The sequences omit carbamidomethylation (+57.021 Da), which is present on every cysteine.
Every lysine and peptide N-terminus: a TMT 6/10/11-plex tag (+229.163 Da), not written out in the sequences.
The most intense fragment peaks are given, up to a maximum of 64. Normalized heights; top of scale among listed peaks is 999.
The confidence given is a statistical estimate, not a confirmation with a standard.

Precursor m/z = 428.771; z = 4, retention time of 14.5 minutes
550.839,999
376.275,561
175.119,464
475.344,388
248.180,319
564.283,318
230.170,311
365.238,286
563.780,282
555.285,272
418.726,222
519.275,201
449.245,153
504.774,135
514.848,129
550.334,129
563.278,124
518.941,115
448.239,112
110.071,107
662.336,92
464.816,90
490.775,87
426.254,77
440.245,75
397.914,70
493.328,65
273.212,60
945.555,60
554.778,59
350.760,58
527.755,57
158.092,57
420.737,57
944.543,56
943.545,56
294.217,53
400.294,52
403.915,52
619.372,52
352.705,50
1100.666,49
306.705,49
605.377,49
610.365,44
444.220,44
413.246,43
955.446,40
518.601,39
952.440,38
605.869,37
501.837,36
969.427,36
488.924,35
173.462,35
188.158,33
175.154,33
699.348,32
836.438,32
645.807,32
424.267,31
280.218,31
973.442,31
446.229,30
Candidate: KIVEGDHVK [0.99]
Mods: only the fixed ones
Chemical formula: C69[13C]12H137N16[15N]3O20
Monoisotopic mass: 1711.0601 Da
Intensity explained: 38%
Identified fragments:
immonium H: 110.07
cleaved tag: 230.17
b1++: 294.22
y3++: 306.71
b2++: 350.76
y1: 376.28
b3++: 400.29
b7+++: 413.25
prec-H2O++++: 424.27
b4++: 464.82
y2: 475.34
b5++: 493.33
b6++: 550.84
b7-H2O++: 610.37
b7++: 619.37
b6: 1100.67

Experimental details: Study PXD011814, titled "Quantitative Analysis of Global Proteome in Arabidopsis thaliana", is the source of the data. Source species: Arabidopsis thaliana. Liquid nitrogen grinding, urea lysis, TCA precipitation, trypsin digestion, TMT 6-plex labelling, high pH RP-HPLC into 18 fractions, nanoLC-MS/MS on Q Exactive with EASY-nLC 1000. The sample: material: seedling. Proteins were subjected to digestion with trypsin. Data were collected with HCD fragmentation on Q Exactive.